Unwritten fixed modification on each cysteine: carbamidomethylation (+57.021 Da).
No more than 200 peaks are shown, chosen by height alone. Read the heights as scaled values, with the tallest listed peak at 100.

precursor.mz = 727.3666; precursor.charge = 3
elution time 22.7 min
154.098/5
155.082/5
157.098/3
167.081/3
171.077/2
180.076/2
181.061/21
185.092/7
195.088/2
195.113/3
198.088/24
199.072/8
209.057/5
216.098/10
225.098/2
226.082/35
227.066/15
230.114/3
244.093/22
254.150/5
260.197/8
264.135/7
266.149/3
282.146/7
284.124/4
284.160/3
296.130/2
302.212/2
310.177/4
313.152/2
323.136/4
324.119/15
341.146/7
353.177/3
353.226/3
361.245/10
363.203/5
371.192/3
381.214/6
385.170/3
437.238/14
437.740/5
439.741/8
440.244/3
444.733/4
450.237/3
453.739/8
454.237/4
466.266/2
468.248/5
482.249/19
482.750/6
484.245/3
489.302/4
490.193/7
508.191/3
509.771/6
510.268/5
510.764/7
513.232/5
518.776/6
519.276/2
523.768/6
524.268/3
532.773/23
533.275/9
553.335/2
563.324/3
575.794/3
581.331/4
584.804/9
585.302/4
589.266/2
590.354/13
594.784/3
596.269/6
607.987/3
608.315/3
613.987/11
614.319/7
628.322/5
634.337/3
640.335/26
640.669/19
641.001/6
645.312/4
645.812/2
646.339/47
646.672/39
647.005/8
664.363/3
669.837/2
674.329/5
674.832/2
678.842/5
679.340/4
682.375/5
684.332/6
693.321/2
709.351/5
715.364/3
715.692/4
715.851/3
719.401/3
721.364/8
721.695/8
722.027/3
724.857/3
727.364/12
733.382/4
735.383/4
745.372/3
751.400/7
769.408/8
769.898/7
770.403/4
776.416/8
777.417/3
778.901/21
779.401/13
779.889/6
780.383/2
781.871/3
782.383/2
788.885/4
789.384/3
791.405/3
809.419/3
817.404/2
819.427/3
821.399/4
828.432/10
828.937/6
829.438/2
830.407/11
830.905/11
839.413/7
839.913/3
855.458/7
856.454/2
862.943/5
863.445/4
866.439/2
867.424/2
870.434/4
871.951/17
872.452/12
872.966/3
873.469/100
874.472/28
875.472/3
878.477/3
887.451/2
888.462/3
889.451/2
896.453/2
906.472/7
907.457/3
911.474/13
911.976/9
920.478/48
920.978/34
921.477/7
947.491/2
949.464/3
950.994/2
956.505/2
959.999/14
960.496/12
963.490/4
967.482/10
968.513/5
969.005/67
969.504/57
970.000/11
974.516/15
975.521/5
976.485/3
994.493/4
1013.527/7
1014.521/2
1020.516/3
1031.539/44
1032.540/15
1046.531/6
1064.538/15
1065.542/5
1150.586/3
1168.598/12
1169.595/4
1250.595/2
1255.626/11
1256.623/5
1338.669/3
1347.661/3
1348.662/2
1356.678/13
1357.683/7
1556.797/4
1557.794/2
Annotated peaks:
260.197	y2 +LK
361.245	y3 +T
489.302	y4 +Q
590.354	y5 +T
719.401	y6 +E
776.416	y7 +G
873.469	y8 +P
437.238	y8++
974.516	y9 +T
1031.539	y10 +G
1168.598	y11 +H
584.804	y11++
1255.626	y12 +S
628.322	y12++
1356.678	y13 +T
678.842	y13++
735.383	y14++ +I
1556.797	y15 +S
778.901	y15++
828.432	y16++ +V
871.951	y17++ +S
920.478	y18++ +P
613.987	y18+++
969.005	y19++ +P
646.339	y19+++
244.093	b2 +QD
341.146	b3 +P
855.458	y8-H2O
956.505	y9-H2O
1013.527	y10-H2O
1150.586	y11-H2O
575.794	y11-H2O++
1338.669	y13-H2O
669.837	y13-H2O++
769.898	y15-H2O++
819.427	y16-H2O++
862.943	y17-H2O++
911.474	y18-H2O++
959.999	y19-H2O++
226.082	b2-H2O
227.066	b2-NH3
323.136	b3-H2O
324.119	b3-NH3
693.321	b7-H2O
907.457	b9-H2O
994.493	b10-H2O
594.784	b12-H2O++
645.312	b13-H2O++
216.098	a2
313.152	a3
721.364	precursor-H2O+++
727.364	precursor+++
155.082	PG internal
157.098	PS-CO internal
167.081	PS-H2O internal
185.092	PS internal
195.088	HG internal
195.113	PP internal
225.098	SH internal
230.114	TQ internal
264.135	PPS-H2O internal
266.149	PSV-H2O internal
282.146	PPS internal
284.124	PGE internal
284.160	PSV internal
371.192	PSVS internal
381.214	PPSV internal
385.170	TPGE internal
468.248	PPSVS internal
513.232	PGETQ internal
581.331	PPSVSI internal
437.740	y8++ M+1
585.302	y11++ M+1
614.319	y18+++ M+1
645.812	b13-H2O++ M+1
646.672	y19+++ M+1
647.005	y19+++ M+2
679.340	y13++ M+1
721.695	precursor-H2O+++ M+1
722.027	precursor-H2O+++ M+2
770.403	y15-H2O++ M+1
777.417	y7 M+1
779.401	y15++ M+1
828.937	y16++ M+1
829.438	y16++ M+2
856.454	y8-H2O M+1
863.445	y17-H2O++ M+1
872.452	y17++ M+1
874.472	y8 M+1
875.472	y8 M+2
911.976	y18-H2O++ M+1
920.978	y18++ M+1
921.477	y18++ M+2
960.496	y19-H2O++ M+1
969.504	y19++ M+1
970.000	y19++ M+2
975.521	y9 M+1
1014.521	y10-H2O M+1
1032.540	y10 M+1
1169.595	y11 M+1
1256.623	y12 M+1
1357.683	y13 M+1
1557.794	y15 M+1
Candidate peptides: {"QDPPSVSITSHGTPGETQTLK": "99%"}
Modified residues: none | Monoisotopic mass: 2179.0757 Da | Precursor mass error: +1.0 ppm | Residues the ladder does not order: Q1-D2, L20-K21

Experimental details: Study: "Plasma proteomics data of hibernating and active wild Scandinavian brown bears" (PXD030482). This one is from Ursus arctos arctos. Sample conditions: material: blood plasma (EDTA); extract: 50K MWCO filter permeate. Protein digestion was performed with trypsin. How were the spectra acquired? On Q Exactive HF, using HCD.